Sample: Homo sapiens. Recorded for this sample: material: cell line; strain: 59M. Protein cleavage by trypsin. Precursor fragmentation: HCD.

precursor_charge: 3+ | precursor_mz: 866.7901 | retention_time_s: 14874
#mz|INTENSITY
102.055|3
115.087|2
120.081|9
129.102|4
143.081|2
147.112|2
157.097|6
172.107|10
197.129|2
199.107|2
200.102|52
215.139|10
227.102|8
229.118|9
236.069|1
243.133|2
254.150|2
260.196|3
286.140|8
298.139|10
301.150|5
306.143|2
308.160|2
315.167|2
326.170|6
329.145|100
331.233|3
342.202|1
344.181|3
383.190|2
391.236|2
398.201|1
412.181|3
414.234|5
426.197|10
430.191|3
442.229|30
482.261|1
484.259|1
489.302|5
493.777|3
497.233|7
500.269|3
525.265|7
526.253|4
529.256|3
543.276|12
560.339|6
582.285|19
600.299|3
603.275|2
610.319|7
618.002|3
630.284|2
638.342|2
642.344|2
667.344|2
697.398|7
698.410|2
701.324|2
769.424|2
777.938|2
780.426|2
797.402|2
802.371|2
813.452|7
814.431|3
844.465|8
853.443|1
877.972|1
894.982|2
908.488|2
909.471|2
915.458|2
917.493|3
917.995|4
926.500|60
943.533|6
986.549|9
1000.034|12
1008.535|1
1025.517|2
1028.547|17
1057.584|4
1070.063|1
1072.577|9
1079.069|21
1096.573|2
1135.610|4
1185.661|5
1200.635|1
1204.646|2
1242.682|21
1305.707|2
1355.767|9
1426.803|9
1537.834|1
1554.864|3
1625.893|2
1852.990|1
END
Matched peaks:
b3	329.145
y18++	926.500
b2	200.102
b4	442.229
y12	1242.682
y21++	1079.069
b6-H2O	582.285
y20++	1028.547
b5	543.276
y19++	1000.034
a2	172.107
int. PEAQ	426.197
int. PEA	298.139
int. IT	215.139
y13	1355.767
int. VE	229.118
y10	1072.577
y14	1426.803
F immonium	120.081
int. PE	227.102
y8	844.465
int. PEAQAL	610.319
b5-H2O	525.265
y7	697.398
y16++	813.452
int. PEAQA	497.233
y6	560.339
y9	943.533
int. EIT-H2O	326.170
y5	489.302
a4	414.234
y11	1185.661
a3	301.150
y1-H2O	129.102
y22++	1135.610
y18-NH3++	917.995
y18-H2O++	917.493
y15	1554.864
int. EIT	344.181
E immonium	102.055
y3	331.233
y2	260.196
b6	600.299
y1	147.112
int. EI	243.133
int. PE-CO	199.107
int. IT-H2O	197.129
int. TGF	306.143
y16	1625.893
y15++	777.938
y15-NH3++	769.424
y15-NH3	1537.834
y21-H2O++	1070.063
int. VEI	342.202
y17++	877.972
Ranking:
* (+43.01)-GVEITGFPEAQALGLEVFHAGTALK: 99%
PTMs: carbamylation on the N-terminus
Elemental formula: C118H184N30O36
Theoretical neutral mass: 2597.3490 Da
Precursor error: -0.2 ppm
Explained intensity: 84%
Taxon: Homo sapiens
Neutral mass: 2597.348 Da
Order not fixed by the main ion series: G1-V2, G21-T22